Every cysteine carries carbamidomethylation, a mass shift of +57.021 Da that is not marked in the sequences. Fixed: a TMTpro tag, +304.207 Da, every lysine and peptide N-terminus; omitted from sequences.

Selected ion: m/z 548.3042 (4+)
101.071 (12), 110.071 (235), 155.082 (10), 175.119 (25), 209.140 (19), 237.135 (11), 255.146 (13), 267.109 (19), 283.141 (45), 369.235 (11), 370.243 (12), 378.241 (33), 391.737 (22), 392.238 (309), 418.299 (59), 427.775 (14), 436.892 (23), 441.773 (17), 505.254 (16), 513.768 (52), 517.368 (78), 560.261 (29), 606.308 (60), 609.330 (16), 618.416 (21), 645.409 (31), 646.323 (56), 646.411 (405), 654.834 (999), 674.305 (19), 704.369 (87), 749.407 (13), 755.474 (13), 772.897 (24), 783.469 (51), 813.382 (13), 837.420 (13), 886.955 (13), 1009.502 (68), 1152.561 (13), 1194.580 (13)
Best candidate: LVEHVPGQPVRNPQCR
Match probability: 99%
PTMs: only the fixed ones | Formula: C88[13C]7H157N29[15N]2O26S | Theoretical neutral mass: 2189.1812 Da | Share of listed intensity explained: 94% | Cleavages seen: 10 of 15 | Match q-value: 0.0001 | Taxon: Mus musculus | Observed mass: 2189.188 Da | Order not shown by the fragments: G7-Q8, P9-R11, P13-C15
Fragment annotation: Imm-Q at 101.07 | Imm-H at 110.07 | int(PG) at 155.08 | y1 at 175.12 | int(HV-28) at 209.14 | int(HV) at 237.14 | int(EH) at 267.11 | int(PGQ) at 283.14 | b4(2+) at 392.24 | b1 at 418.30 | y11(3+) at 436.89 | b5(2+) at 441.77 | y8-17(2+) at 505.25 | y8(2+) at 513.77 | b2 at 517.37 | y4 at 560.26 | y10(2+) at 606.31 | a3 at 618.42 | y11-17(2+) at 646.32 | b3 at 646.41 | y11(2+) at 654.83 | y5 at 674.31 | y12(2+) at 704.37 | a4 at 755.47 | y13(2+) at 772.90 | b4 at 783.47 | y6-17 at 813.38 | y14(2+) at 837.42 | y15(2+) at 886.96 | y8-17 at 1009.50 | y10-17 at 1194.58

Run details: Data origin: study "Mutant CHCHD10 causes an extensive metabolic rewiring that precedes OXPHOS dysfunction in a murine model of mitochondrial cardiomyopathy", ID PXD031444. The material is from Mus musculus. Sample details: material: heart. The proteins underwent trypsin digestion. Acquisition: HCD on Orbitrap Fusion Lumos.